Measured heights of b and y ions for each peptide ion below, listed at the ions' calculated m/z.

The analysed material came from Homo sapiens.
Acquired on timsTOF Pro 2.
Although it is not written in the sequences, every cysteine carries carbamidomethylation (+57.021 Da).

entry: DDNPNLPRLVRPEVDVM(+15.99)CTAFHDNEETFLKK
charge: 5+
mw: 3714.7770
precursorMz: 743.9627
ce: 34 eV
ions:
- [865.945, 100, "b15^2+"]
- [1123.563, 79, "y9"]
- [630.815, 62, "y10^2+"]
- [669.284, 61, "b6"]
- [943.924, 60, "y15^2+"]
- [1008.536, 55, "y8"]
- [915.479, 52, "b16^2+"]
- [993.458, 52, "y16^2+"]
- [790.391, 51, "y13^2+"]
- [765.451, 41, "y6"]
- [231.061, 39, "b2"]
- [870.406, 39, "y14^2+"]
- [535.360, 36, "y4"]
- [388.292, 35, "y3"]
- [562.285, 35, "y9^2+"]
- [1050.972, 35, "y17^2+"]
- [894.493, 33, "y7"]
- [345.104, 32, "b3"]
- [636.408, 29, "y5"]
- [808.431, 29, "b14^2+"]
- [704.349, 26, "y11^2+"]
- [1260.622, 25, "y10"]
- [739.867, 25, "y12^2+"]
- [442.157, 22, "b4"]
- [988.997, 17, "b17^2+"]

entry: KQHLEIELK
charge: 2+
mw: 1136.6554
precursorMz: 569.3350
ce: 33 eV
ions:
- [636.346, 100, "b5"]
- [502.324, 73, "y4"]
- [749.430, 54, "b6"]
- [991.557, 54, "b8"]
- [878.473, 52, "b7"]
- [631.366, 47, "y5"]
- [881.509, 45, "y7"]
- [394.220, 42, "b3"]
- [1009.568, 27, "y8"]
- [744.450, 24, "y6"]

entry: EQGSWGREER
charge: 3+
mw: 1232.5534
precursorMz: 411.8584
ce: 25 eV
ions:
- [323.667, 100, "y5^2+"]
- [488.733, 89, "y8^2+"]
- [460.223, 56, "y7^2+"]
- [552.763, 49, "y9^2+"]
- [304.162, 36, "y2"]
- [416.707, 33, "y6^2+"]
- [433.204, 24, "y3"]
- [976.460, 15, "y8"]

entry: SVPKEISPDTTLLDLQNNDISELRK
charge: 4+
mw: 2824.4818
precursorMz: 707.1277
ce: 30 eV
ions:
- [373.232, 100, "y6^2+"]
- [722.873, 75, "y12^2+"]
- [741.414, 74, "b7"]
- [654.382, 65, "b6"]
- [544.788, 60, "y9^2+"]
- [779.415, 60, "y13^2+"]
- [1143.103, 54, "y20^2+"]
- [937.005, 52, "y16^2+"]
- [953.494, 52, "b9"]
- [634.840, 50, "b12^2+"]
- [691.382, 49, "b13^2+"]
- [835.957, 48, "y14^2+"]
- [886.481, 45, "y15^2+"]
- [578.298, 42, "b11^2+"]
- [860.484, 42, "y7"]
- [974.527, 41, "y8"]
- [416.298, 38, "y3"]
- [1216.628, 38, "y10"]
- [1155.589, 37, "b11"]
- [869.467, 36, "b16^2+"]
- [412.255, 32, "b4"]
- [632.373, 31, "y5"]
- [1043.045, 25, "y18^2+"]
- [1207.624, 24, "y21^2+"]
- [1444.739, 24, "y12"]
- [1088.569, 21, "y9"]
- [665.360, 20, "y11^2+"]

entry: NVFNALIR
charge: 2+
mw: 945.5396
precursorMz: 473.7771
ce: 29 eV
ions:
- [733.436, 100, "y6"]
- [586.367, 47, "y5"]
- [472.324, 19, "y4"]
- [546.267, 17, "b5"]
- [475.230, 15, "b4"]
- [832.504, 12, "y7"]
- [401.287, 12, "y3"]
- [288.203, 3, "y2"]
- [361.187, 2, "b3"]

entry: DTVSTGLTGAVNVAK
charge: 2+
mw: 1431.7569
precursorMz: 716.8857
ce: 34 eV
ions:
- [759.436, 100, "y8"]
- [929.541, 69, "y10"]
- [658.388, 64, "y7"]
- [504.230, 62, "b5"]
- [872.520, 59, "y9"]
- [1117.621, 56, "y12"]
- [1030.589, 40, "y11"]
- [561.251, 39, "b6"]
- [431.261, 36, "y4"]
- [217.082, 32, "b2"]
- [530.330, 32, "y5"]
- [1216.690, 32, "y13"]
- [832.405, 29, "b9"]
- [775.383, 26, "b8"]
- [601.367, 26, "y6"]
- [403.182, 25, "b4"]
- [317.218, 24, "y3"]
- [903.442, 20, "b10"]
- [674.336, 12, "b7"]

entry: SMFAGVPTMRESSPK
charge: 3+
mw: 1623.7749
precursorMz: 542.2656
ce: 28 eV
ions:
- [594.806, 100, "y11^2+"]
- [516.761, 73, "y9^2+"]
- [703.858, 43, "y13^2+"]
- [1032.514, 35, "y9"]
- [468.234, 29, "y8^2+"]
- [566.295, 28, "y10^2+"]
- [630.324, 21, "y12^2+"]
- [418.230, 16, "y4"]
- [1131.583, 15, "y10"]
- [437.185, 13, "b4"]
- [935.461, 9, "y8"]
- [703.373, 4, "y6"]
- [366.148, 4, "b3"]